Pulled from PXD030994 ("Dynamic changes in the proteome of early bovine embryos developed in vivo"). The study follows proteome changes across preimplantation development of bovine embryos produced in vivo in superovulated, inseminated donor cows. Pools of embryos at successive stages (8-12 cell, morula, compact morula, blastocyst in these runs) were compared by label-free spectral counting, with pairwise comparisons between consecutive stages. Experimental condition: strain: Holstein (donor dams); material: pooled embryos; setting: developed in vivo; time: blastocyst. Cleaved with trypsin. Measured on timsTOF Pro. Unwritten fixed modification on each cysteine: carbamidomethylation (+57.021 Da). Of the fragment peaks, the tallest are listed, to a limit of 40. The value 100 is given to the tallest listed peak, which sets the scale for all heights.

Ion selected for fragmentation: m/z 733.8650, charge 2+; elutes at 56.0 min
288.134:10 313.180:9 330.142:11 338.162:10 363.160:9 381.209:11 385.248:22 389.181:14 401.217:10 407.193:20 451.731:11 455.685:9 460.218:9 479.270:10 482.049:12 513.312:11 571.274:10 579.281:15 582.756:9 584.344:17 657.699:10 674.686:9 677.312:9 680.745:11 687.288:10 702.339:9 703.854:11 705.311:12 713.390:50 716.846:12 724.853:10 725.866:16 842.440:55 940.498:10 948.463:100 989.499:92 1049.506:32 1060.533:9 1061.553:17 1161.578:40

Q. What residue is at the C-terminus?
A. R = arginine.

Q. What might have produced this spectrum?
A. AAYTAFEEAQLPR
Estimated probability: 0.99

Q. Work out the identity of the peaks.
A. 288.134: b3-H2O, 385.248: y3, 389.181: b4-H2O, 407.193: b4, 460.218: b5-H2O, 513.312: y4, 584.344: y5, 713.390: y6, 724.853: parent-H2O(2+), 842.440: y7, 989.499: y8, 1060.533: y9, 1161.578: y10

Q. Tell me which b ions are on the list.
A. b4.